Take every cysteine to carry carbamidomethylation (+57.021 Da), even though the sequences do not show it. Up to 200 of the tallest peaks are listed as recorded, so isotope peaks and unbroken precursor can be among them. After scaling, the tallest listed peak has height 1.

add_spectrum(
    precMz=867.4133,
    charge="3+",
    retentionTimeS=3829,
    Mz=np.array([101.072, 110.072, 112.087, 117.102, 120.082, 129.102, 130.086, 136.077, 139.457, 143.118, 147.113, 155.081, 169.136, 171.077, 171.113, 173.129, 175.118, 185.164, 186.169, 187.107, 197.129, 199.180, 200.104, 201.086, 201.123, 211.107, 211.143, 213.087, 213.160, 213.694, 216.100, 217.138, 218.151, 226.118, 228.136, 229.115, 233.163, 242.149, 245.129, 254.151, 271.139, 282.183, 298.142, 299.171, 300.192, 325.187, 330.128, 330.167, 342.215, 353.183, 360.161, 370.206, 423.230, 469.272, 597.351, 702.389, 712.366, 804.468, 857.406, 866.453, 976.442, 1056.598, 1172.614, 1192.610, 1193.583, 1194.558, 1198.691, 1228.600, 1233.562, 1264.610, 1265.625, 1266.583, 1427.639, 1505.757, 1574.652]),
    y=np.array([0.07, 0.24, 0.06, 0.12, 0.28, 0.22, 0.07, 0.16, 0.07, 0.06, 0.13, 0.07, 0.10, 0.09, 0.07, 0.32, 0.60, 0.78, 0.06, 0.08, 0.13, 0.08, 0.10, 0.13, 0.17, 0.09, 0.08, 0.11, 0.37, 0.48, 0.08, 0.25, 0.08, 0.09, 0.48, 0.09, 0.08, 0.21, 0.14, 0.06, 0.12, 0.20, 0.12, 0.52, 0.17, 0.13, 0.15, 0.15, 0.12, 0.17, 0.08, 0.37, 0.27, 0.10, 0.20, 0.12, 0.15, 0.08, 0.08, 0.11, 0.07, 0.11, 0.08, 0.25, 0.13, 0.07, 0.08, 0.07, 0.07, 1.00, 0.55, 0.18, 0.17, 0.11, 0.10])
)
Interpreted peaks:
175.118,y1
597.351,y4
712.366,y5
1233.562,y9
1427.639,y11
1194.558,y19^2
213.160,b2
300.192,b3
282.183,b3-H2O
185.164,a2
330.167,int(SIE)
110.072,Imm-H
112.087,Imm-R-NH3
120.082,Imm-F
136.077,Imm-Y
186.169,a2 isotope
Ranked matches:
1) IVSIEAFEHFGHENYDDFFKR, probability 90%
Mods: none
Elemental formula: C121H166N30O35
Theoretical neutral mass: 2599.2132 Da
Mass error: +1.9 ppm
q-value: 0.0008
Protein match: Hydroxymycolate synthase MmaA4 (mmaA4, Q79FX8)
Protein positions: 142-162
Protein's organism: Mycobacterium tuberculosis
Measured neutral mass: 2599.218 Da
Stretches of unproven order: I1-V2, I4-F10, G11-H12, E13-D16, F18-K20

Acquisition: Species sampled: Mycobacterium tuberculosis. Recorded for this sample: material: cells; medium: Middlebrook 7H9 with OADC; extract: whole-cell lysate, in-gel trypsin digest. Peptides were generated by digestion with trypsin. The mass spectrometer used for acquisition was Q Exactive.